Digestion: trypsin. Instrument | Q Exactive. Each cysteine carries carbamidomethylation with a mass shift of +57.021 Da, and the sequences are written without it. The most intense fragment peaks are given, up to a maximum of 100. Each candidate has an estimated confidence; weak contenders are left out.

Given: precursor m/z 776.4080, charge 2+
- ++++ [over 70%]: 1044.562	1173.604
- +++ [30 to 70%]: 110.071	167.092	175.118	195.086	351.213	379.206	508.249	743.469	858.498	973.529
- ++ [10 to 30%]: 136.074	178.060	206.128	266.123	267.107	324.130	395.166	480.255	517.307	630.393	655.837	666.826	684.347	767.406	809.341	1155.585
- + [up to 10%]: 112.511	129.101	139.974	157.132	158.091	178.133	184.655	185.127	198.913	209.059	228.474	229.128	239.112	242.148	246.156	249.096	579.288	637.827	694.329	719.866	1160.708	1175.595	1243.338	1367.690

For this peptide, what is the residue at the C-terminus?
Arginine, R.

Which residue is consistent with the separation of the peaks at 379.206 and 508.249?
The gap equals 129.043 and corresponds to glutamate (E), which has a residue mass of 129.043.

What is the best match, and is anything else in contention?
LAGHEADDIIGTLAR
ID confidence: almost certain

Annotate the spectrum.
110.07 (imm. H) | 157.13 (a2) | 158.09 (y1-NH3) | 167.09 (GH-CO internal) | 175.12 (y1) | 185.13 (b2) | 195.09 (GH internal) | 229.13 (y2-NH3) | 239.11 (HE-CO internal) | 242.15 (b3) | 246.16 (y2) | 249.10 (HE-H2O internal) | 266.12 (AGH internal) | 267.11 (HE internal) | 324.13 (GHE internal) | 351.21 (a4) | 379.21 (b4) | 395.17 (AGHE internal) | 480.26 (a5) | 508.25 (b5) | 517.31 (y5) | 579.29 (b6) | 630.39 (y6) | 655.84 (y12 2+) | 684.35 (y13 2+) | 719.87 (y14 2+) | 743.47 (y7) | 767.41 (prec-H2O 2+) | 809.34 (b8) | 858.50 (y8) | 973.53 (y9) | 1044.56 (y10) | 1155.59 (y11-H2O) | 1173.60 (y11) | 1367.69 (y13)

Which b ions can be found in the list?
b2, b3, b4, b5, b6 and b8.

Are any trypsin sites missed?
No missed cleavages.

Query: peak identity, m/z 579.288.
The annotation at m/z 579.288 is b6, which stands for the first 6 residues (LAGHEA), charge 1+.